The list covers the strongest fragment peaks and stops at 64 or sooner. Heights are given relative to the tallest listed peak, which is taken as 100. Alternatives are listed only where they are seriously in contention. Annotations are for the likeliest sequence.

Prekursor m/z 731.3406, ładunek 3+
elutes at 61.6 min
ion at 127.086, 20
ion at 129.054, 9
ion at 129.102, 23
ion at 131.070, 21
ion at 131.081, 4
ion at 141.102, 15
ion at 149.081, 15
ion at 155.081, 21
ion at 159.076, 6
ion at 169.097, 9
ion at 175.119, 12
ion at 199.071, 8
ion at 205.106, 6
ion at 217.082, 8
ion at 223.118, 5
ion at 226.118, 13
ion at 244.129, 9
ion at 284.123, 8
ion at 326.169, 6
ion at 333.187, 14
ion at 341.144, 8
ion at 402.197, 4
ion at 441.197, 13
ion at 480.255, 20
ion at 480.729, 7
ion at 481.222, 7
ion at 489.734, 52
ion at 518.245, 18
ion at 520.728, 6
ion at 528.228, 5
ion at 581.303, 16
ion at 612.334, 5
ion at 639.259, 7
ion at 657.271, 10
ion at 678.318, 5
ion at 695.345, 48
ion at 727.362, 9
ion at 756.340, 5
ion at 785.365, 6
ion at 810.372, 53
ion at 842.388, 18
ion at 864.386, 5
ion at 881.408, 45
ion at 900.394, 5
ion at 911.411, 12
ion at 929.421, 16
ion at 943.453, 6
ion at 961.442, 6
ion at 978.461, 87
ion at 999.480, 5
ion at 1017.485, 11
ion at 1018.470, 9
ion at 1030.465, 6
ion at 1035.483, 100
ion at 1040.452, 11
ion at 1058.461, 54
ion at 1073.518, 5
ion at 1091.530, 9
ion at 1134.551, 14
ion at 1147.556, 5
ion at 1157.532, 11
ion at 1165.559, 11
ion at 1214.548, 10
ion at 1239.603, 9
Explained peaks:
* 175.12 = y1
* 333.19 = y3
* 480.26 = y4
* 581.30 = y5
* 695.35 = y6
* 810.37 = y7
* 881.41 = y8
* 978.46 = y9
* 489.73 = y9++
* 1035.48 = y10
* 518.25 = y10++
* 1134.55 = y11
* 159.08 = b2
* 402.20 = b4
* 612.33 = b6
* 727.36 = b7
* 842.39 = b8
* 929.42 = b9
* 1058.46 = b10
* 1157.53 = b11
* 1214.55 = b12
* 678.32 = y6-NH3
* 864.39 = y8-NH3
* 961.44 = y9-NH3
* 480.73 = y9-H2O++
* 481.22 = y9-NH3++
* 911.41 = b9-H2O
* 1040.45 = b10-H2O
* 520.73 = b10-H2O++
* 131.08 = a2
* 1030.47 = a10
* 127.09 = internal GP-CO
* 141.10 = internal PA-CO
* 155.08 = internal GP
* 169.10 = internal PA
* 199.07 = internal TD-H2O
* 217.08 = internal TD
* 226.12 = internal GPA
* 244.13 = internal DK
* 284.12 = internal PAD
* 326.17 = internal PLD
* 341.14 = internal GPAD
* 441.20 = internal PLDD
* 528.23 = internal PLDDS
* 657.27 = internal PLDDSE
Top candidate: GTDKPLDDSEVGPADNTFSAR [0.99]
Mods: none; Molecular formula: C91H142N26O37; Monoisotopic mass: 2191.0029 Da; Intensity explained: 83%; Cleavages seen: 16 of 20; Observed mass: 2191.000 Da; Order not shown by the fragments: G1-T2, D3-K4, P5-L6, S19-A20

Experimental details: Organism(s): Marchantia polymorpha. Digestion of the proteins employed trypsin. MS/MS on Orbitrap Exploris 480, fragmentation by HCD.